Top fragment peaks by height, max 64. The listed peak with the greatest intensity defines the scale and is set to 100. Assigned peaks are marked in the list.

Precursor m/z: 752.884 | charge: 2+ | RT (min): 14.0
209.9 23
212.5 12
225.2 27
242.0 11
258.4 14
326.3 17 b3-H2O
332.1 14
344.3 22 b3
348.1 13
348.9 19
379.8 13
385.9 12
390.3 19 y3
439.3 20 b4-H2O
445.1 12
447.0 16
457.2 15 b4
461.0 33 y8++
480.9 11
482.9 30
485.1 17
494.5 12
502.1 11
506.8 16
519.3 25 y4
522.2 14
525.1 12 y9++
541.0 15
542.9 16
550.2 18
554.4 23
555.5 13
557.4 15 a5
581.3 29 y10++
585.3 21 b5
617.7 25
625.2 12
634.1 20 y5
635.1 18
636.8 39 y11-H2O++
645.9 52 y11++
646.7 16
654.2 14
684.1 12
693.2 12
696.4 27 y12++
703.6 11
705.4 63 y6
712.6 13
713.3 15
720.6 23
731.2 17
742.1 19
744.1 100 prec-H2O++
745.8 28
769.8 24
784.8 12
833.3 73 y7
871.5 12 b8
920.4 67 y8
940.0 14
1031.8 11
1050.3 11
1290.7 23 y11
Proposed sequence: LTELQSKADEQSR, firm
PTMs: none
Theoretical neutral mass: 1503.7529 Da
Cleavages seen: 10 of 12
Protein match: Myosin-4 (unc-54, P02566)
Residues: 1265-1277
Species: Caenorhabditis elegans
Observed mass: 1503.753 Da

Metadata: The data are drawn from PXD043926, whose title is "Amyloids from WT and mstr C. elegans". Taxon: Caenorhabditis elegans. Recorded for this sample: strain: N2; genotype: wild type; material: whole worms; time: young adult; extract: amyloid enrichment (water-recovered, NaCl-precipitated insoluble fraction). The proteins were cleaved with trypsin. Instrument: Orbitrap Fusion Lumos; fragmentation: HCD. Fragment masses are of low resolution, good to about 0.5 m/z.